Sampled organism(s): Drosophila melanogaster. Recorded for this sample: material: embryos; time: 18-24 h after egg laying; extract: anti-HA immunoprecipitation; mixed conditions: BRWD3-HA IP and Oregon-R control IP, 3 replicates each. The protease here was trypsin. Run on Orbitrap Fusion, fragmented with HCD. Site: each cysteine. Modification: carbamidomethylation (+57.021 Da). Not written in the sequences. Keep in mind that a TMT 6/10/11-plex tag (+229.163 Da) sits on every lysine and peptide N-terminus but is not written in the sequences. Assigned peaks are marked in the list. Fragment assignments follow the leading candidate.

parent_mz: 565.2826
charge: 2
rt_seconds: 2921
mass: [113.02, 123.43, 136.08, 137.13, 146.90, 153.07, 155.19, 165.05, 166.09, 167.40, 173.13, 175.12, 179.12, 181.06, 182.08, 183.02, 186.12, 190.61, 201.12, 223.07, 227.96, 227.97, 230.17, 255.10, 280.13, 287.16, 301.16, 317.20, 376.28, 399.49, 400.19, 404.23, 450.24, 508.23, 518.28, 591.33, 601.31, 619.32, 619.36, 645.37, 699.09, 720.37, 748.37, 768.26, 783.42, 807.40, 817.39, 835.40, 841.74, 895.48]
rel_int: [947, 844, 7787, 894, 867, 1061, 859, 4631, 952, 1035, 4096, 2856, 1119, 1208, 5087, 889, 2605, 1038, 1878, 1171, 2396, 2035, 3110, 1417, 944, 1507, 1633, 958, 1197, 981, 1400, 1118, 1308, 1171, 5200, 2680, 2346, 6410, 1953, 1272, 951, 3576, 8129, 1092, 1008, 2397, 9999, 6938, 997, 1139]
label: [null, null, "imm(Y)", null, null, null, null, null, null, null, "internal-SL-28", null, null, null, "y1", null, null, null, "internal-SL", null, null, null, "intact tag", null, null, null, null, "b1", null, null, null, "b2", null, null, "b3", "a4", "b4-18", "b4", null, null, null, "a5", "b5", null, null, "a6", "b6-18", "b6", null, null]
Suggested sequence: SSNTESLY (high)
Theoretical neutral mass: 1128.5502 Da
Precursor mass error: +0.4 ppm
Intensity explained: 60%
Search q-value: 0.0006
Protein's organism: Drosophila melanogaster
Order not shown by the fragments: none